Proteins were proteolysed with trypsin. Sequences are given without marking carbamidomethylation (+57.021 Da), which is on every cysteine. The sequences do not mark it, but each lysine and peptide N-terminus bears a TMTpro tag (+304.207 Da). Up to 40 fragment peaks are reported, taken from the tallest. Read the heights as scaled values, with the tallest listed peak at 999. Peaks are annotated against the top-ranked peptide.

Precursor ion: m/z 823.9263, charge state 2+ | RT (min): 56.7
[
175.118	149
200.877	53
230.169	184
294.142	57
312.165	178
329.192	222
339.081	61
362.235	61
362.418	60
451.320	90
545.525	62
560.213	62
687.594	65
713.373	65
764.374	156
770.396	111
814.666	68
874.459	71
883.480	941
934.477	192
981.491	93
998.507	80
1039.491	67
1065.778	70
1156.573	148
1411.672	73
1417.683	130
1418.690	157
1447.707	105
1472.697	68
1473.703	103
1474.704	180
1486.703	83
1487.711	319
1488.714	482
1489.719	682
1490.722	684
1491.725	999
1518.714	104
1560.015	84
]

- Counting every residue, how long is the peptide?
  Residues: 14.

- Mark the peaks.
  y1 175.118
y3-NH3 312.165
y3 329.192
b1 362.235
y7 713.373
b5 764.374
y8 770.396
y9 883.480
b7 934.477
y10 998.507
y12 1156.573

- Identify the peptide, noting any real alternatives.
    GETGDLGPMGVPGR | very strong, 99%

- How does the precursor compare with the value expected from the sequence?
  Computed m/z 823.9282, giving -2.3 ppm error.

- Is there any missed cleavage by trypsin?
  Zero missed sites.